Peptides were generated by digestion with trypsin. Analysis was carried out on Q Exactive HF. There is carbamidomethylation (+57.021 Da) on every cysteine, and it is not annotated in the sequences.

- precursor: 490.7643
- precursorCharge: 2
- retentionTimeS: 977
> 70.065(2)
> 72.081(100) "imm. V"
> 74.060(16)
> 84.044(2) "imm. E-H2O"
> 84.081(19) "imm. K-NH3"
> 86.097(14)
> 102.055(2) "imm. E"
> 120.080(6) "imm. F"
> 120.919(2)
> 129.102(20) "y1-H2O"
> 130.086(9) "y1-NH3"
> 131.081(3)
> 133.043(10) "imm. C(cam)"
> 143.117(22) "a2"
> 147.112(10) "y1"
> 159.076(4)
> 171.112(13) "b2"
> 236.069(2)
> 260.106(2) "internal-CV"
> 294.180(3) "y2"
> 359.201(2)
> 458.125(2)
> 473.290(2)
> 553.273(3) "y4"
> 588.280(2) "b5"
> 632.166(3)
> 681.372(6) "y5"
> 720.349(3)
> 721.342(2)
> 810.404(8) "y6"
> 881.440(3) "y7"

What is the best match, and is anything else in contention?
VAEKCVFK
Match confidence: almost certain
Other candidates: none in contention

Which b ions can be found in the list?
b2 and b5.

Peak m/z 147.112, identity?
That's y1 at m/z 147.112, in other words the last residue (K), charge 1+.